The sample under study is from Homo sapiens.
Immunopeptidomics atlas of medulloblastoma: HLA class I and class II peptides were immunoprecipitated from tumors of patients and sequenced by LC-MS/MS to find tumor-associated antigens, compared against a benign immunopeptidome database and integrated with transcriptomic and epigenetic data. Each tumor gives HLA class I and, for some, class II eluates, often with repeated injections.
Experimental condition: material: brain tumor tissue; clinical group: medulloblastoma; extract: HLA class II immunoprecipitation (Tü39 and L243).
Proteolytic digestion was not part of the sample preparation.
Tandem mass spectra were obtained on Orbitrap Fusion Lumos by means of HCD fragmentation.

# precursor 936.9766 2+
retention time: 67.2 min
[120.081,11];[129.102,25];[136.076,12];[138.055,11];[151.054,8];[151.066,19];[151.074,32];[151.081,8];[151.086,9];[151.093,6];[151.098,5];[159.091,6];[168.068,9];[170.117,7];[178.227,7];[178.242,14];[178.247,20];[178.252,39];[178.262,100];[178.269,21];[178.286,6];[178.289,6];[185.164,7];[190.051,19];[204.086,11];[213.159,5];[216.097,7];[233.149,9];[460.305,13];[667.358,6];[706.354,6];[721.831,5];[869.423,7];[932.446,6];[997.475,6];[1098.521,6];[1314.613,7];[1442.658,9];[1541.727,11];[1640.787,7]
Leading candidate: IKYDWYQTESQVVIT, probability 0.99
Monoisotopic mass: 1871.9305 Da
Precursor mass error: +4.3 ppm
Intensity explained: 17%
Bonds covered: 8 of 14
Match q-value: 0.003
From protein: Protein SGT1 homolog (SUGT1, Q9Y2Z0)
Residues: 172-186
Observed mass: 1871.939 Da
Order not shown by the fragments: I1-W5, E9-S10, I14-T15
Explained peaks:
ion	m/z
imm Y	136.08
imm W	159.09
y2	233.15
b5	706.35
b11^2	721.83
b6	869.42
b7	997.48
b8	1098.52
b10	1314.61
b11	1442.66
b12	1541.73
b13	1640.79